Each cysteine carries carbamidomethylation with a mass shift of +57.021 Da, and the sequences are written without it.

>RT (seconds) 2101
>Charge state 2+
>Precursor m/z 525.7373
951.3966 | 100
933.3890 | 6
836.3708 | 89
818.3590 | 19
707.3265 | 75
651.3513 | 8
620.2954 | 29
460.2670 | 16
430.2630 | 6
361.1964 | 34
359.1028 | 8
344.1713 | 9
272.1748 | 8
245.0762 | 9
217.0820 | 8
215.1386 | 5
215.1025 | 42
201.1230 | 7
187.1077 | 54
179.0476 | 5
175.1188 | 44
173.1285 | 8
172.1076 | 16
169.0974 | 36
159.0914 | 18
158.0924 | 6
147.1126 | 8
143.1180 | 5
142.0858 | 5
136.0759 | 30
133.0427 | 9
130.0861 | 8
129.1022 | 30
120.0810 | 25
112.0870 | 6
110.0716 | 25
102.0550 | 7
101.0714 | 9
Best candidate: VDESCVWR
Estimated probability: 0.99
Lower-ranked matches: none close
Mods: only the fixed ones
Molecular formula: C44H67N13O15S
Calculated monoisotopic mass: 1049.4600 Da
Share of listed intensity explained: 70%
Annotated peaks:
951.3966  y7
836.3708  y6
707.3265  y5
187.1077  a2
175.1188  y1
215.1025  b2
361.1964  y2
620.2954  y4
818.3590  y6-H2O
159.0914  imm W
460.2670  y3
344.1713  y2-NH3
133.0427  imm C(cam)
245.0762  internal-DE
217.0820  internal-ES
102.0550  imm E
158.0924  y1-NH3
112.0870  imm R-NH3
933.3890  y7-H2O

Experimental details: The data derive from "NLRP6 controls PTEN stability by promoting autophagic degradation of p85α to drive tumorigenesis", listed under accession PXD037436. organism=Homo sapiens. Recorded for this sample: treatment: Flag-p85α plasmid transfection; extract: anti-Flag immunoprecipitation, SDS-PAGE in-gel digest. Proteins were proteolysed with trypsin. Acquisition: HCD on Q Exactive.